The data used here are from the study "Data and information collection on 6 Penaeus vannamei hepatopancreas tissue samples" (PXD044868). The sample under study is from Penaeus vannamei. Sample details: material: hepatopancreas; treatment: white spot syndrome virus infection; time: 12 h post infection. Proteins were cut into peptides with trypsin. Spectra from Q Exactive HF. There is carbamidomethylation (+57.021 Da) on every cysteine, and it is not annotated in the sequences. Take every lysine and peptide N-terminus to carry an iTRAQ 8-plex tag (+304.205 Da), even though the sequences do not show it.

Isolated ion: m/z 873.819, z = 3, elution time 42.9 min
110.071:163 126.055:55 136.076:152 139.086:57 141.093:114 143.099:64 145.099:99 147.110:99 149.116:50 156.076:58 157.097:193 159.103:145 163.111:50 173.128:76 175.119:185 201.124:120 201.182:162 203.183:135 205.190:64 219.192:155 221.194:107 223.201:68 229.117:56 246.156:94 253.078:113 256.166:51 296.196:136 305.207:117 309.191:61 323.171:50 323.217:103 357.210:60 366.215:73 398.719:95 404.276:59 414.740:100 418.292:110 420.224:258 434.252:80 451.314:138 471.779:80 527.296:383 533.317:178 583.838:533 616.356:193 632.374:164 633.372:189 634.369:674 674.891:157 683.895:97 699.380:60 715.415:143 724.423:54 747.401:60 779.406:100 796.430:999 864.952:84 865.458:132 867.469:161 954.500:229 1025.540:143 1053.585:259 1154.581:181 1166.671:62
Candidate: EVTPPPQLVTVEASAPPVQEAR
Estimated confidence: 99%
Also possible: none in contention
Modified residues: only the fixed ones | Elemental formula: C109[13C]7H191N30[15N]O37 | Explained intensity: 44% | Bonds covered: 13 of 21 | From protein: Uncharacterized protein (C7M84_000895, A0A3R7QW30) | Protein positions: 399-420 | Taxon: Penaeus vannamei | Neutral mass: 2618.435 Da | Order not fixed by the main ion series: P4-Q7, V9-V11, P17-E20
What each peak is:
110.071 163 unassigned
126.055 55 unassigned
136.076 152 unassigned
139.086 57 unassigned
141.093 114 unassigned
143.099 64 unassigned
145.099 99 unassigned
147.110 99 unassigned
149.116 50 unassigned
156.076 58 unassigned
157.097 193 unassigned
159.103 145 unassigned
163.111 50 unassigned
173.128 76 unassigned
175.119 185 y1
201.124 120 unassigned
201.182 162 unassigned
203.183 135 unassigned
205.190 64 unassigned
219.192 155 unassigned
221.194 107 unassigned
223.201 68 unassigned
229.117 56 unassigned
246.156 94 y2
253.078 113 unassigned
256.166 51 unassigned
296.196 136 unassigned
305.207 117 unassigned
309.191 61 unassigned
323.171 50 int PPQ
323.217 103 unassigned
357.210 60 unassigned
366.215 73 unassigned
398.719 95 y7++
404.276 59 unassigned
414.740 100 unassigned
418.292 110 unassigned
420.224 258 int PPPQ
434.252 80 b1
451.314 138 unassigned
471.779 80 unassigned
527.296 383 unassigned
533.317 178 b2
583.838 533 unassigned
616.356 193 b3-H2O
632.374 164 int PPPQLV
633.372 189 unassigned
634.369 674 b3
674.891 157 unassigned
683.895 97 unassigned
699.380 60 y6
715.415 143 unassigned
724.423 54 unassigned
747.401 60 unassigned
779.406 100 y7-NH3
796.430 999 y7
864.952 84 unassigned
865.458 132 unassigned
867.469 161 y8
954.500 229 y9
1025.540 143 y10
1053.585 259 b7
1154.581 181 y11
1166.671 62 b8